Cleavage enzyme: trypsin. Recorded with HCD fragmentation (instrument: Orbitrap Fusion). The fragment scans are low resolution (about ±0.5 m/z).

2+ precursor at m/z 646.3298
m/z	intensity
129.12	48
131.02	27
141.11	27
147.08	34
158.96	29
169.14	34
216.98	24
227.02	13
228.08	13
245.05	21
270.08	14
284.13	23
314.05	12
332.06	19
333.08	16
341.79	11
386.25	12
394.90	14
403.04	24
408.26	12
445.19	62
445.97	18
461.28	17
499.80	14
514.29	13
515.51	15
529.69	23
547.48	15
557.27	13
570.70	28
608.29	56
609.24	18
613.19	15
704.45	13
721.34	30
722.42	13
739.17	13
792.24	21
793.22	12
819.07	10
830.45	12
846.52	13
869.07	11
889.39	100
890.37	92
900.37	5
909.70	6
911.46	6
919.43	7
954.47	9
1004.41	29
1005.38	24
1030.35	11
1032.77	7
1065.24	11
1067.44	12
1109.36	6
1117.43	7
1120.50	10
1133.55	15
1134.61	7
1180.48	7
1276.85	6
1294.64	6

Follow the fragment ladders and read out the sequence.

In neutral form, the 2+ precursor at m/z 646.3298 has a mass of 1290.645 Da.

y ions read from the C-terminal end; the starting point is water plus a proton (19.018):
y1 147.08: +128.06 = K/Q
y(n) 333.08: +186.00 = tentatively W, or A + D, or E + G, or S + V, order unknown
y(n) 461.28: +128.20 = K/Q
y(n) 608.29: +147.01 = F
y(n) 721.34: +113.05 = L/I
y(n) 792.24: +70.90 = A
y(n) 889.39: +97.15 = P
y(n) 1004.41: +115.02 = D
y(n) 1133.55: +129.14 = E
Between the last y ion and the whole peptide (MH+): 158.10 = tentatively A + S, or G + T, order unknown

The b ladder begins at 1.007 (a proton) and is read from the N-terminus:
b2 158.96: +157.95 = tentatively A + S, or G + T, order unknown
b4 403.04: +244.08 = tentatively D + E, or F + P, or L/I + M, or M(+15.99) + P, order unknown

These singly charged ions give only part of the sequence: (157.95 Da)EDPALF(K/Q)(186.00 Da)(K/Q). Read L as L or I.

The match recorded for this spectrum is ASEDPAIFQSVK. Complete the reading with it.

Gap 157.95 -> AS (158.069)
Gap 186.00 -> SV (186.100)
The whole peptide comes to 1290.646 Da, against 1290.645 measured.

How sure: 99%
Marked peaks:
147.08	y1
333.08	y3
461.28	y4
608.29	y5
721.34	y6
792.24	y7
889.39	y8
445.19	y8^2
1004.41	y9
1133.55	y10
158.96	b2
403.04	b4
129.12	y1-H2O
228.08	y2-H2O
270.08	b3-H2O
131.02	a2
1117.43	a11
609.24	y5+i
722.42	y6+i
793.22	y7+i
1134.61	y10+i